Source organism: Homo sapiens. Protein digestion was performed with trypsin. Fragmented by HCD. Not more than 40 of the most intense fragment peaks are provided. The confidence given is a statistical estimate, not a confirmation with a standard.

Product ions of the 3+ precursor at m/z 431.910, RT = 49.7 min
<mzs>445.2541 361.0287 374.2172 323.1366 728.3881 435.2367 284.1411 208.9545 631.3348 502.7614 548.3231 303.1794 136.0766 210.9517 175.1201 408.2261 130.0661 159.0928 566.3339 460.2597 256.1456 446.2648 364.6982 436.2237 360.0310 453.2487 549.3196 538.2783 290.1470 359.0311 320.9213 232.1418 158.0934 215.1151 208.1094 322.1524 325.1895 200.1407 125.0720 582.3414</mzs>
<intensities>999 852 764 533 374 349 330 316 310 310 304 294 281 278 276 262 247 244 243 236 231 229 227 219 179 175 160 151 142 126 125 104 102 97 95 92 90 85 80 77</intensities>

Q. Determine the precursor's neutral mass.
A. Evaluating 3 × (m/z − 1.00728) gives 1292.708 Da.

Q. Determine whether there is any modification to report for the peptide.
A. None to report.

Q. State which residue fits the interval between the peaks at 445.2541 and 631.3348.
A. Subtraction gives 186.0807, which matches the residue mass of tryptophan (W) (186.0793).

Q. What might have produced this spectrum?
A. QPNLIPWAAAGR [0.99]

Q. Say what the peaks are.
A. 175.1201 [y1+], 232.1418 [y2+], 303.1794 [y3+], 374.2172 [y4+], 445.2541 [y5+], 631.3348 [y6+], 728.3881 [y7+], 364.6982 [y7++], 453.2487 [b4+], 566.3339 [b5+], 158.0934 [y1-NH3+], 215.1151 [y2-NH3+], 208.1094 [b2-H2O+], 322.1524 [b3-H2O+], 323.1366 [b3-NH3+], 435.2367 [b4-H2O+], 436.2237 [b4-NH3+], 548.3231 [b5-H2O+], 256.1456 [int PW-CO], 284.1411 [int PW], 325.1895 [int PNL], 159.0928 [Imm-W]

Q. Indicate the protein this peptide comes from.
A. Transferrin receptor protein 2 (TFR2, Q9UP52), residues 68 to 79.

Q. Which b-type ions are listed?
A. b4 and b5.

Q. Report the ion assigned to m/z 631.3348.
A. The ion y6+ accounts for m/z 631.3348: the last 6 residues (WAAAGR), charge 1+.